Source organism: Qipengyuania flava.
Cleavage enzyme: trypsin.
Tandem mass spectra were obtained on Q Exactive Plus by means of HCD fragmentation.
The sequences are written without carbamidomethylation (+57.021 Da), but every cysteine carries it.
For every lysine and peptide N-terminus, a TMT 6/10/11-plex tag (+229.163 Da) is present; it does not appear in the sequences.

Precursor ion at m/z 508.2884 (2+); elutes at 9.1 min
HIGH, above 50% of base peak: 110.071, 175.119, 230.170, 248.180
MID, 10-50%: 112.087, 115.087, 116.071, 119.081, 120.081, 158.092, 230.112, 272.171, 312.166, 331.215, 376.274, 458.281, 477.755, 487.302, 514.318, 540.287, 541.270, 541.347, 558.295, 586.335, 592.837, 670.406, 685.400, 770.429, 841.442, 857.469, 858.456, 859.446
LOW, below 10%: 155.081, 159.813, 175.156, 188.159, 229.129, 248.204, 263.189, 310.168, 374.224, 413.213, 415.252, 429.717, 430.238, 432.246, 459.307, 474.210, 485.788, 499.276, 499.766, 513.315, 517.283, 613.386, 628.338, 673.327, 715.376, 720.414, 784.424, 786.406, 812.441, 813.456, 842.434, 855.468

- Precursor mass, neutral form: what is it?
  Using (m/z − 1.00728) × 2, the mass is 1014.562 Da.

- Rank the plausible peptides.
  LDQPSAR 99%

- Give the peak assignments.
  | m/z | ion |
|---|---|
| 175.119 | y1 |
| 230.170 | whole tag |
| 458.281 | b2 |
| 558.295 | y5 |
| 586.335 | b3 |
| 158.092 | y1-NH3 |
| 112.087 | imm R-NH3 |
| 541.270 | y5-NH3 |
| 770.429 | b5 |
| 540.287 | y5-H2O |
| 229.129 | y2-NH3 |
| 673.327 | y6 |
| 430.238 | y4 |
| 413.213 | y4-NH3 |
| 499.276 | parent-H2O++ |

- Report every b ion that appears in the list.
  b2, b3 and b5.